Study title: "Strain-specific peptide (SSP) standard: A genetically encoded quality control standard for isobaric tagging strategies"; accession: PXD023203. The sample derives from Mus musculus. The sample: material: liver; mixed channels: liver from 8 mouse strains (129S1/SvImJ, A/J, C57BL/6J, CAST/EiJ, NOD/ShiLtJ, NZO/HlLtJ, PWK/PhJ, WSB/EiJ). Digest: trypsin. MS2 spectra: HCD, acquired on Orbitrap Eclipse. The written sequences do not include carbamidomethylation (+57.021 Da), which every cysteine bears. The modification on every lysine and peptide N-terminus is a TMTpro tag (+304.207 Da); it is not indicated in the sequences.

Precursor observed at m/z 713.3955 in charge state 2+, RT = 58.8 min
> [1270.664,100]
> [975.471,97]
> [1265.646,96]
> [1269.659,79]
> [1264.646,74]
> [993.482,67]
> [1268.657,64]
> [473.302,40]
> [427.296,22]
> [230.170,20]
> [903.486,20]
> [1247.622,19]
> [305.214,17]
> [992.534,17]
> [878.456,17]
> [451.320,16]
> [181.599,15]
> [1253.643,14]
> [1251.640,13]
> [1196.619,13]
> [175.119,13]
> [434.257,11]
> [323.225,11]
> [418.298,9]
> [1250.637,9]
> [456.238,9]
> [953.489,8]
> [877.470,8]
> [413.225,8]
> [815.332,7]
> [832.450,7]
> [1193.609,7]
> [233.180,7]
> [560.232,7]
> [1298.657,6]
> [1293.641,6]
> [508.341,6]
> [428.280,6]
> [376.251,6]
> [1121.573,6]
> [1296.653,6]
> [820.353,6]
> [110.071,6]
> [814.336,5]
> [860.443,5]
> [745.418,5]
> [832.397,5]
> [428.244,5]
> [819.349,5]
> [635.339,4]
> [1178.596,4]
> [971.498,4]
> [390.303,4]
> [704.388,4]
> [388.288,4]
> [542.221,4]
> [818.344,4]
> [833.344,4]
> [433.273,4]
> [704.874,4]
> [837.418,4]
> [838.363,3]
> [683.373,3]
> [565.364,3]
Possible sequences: no peptide assigned
Observed mass: 1424.776 Da